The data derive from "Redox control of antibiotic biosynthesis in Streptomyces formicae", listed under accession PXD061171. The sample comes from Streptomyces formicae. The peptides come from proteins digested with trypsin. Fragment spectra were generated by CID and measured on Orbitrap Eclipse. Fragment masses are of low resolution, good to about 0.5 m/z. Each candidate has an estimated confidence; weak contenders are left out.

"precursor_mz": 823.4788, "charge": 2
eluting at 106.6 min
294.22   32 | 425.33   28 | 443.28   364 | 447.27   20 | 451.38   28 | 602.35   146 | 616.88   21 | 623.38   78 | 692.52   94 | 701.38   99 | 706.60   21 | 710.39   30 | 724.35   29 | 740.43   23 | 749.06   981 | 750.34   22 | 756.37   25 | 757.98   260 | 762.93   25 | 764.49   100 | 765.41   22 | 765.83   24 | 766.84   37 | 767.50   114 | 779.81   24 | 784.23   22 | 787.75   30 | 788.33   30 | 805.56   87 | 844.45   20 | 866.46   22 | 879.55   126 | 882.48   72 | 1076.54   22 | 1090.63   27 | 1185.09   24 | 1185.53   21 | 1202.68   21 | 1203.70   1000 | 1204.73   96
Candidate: (+304.21)-AAFGLDPNLPTLL, 0.90
Monoisotopic mass: 1644.9411 Da | Precursor error: +1.2 ppm | Intensity explained: 48% | Protein: UDP-N-acetylglucosamine--N-acetylmuramyl-(pentapeptide) pyrophosphoryl-undecaprenol N-acetylglucosamine transferase (murG, A0A291Q647) | Neutral mass: 1644.943 Da | Cleavage: one end was not made by the enzyme | Order not fixed by the main ion series: A1-A2, F3-L5, P7-N8, P10-L13
Peak identities:
294.22   32 <?> | 425.33   28 <y4-H2O> | 443.28   364 <y4> | 447.27   20 <b2> | 451.38   28 <?> | 602.35   146 <?> | 616.88   21 <?> | 623.38   78 <a4> | 692.52   94 <?> | 701.38   99 <?> | 706.60   21 <?> | 710.39   30 <?> | 724.35   29 <?> | 740.43   23 <?> | 749.06   981 <?> | 750.34   22 <?> | 756.37   25 <?> | 757.98   260 <?> | 762.93   25 <?> | 764.49   100 <b5> | 765.41   22 <b5 13C> | 765.83   24 <?> | 766.84   37 <?> | 767.50   114 <y7> | 779.81   24 <?> | 784.23   22 <?> | 787.75   30 <?> | 788.33   30 <?> | 805.56   87 <?> | 844.45   20 <?> | 866.46   22 <?> | 879.55   126 <b6> | 882.48   72 <y8> | 1076.54   22 <?> | 1090.63   27 <b8> | 1185.09   24 <?> | 1185.53   21 <?> | 1202.68   21 <?> | 1203.70   1000 <b9> | 1204.73   96 <b9 13C>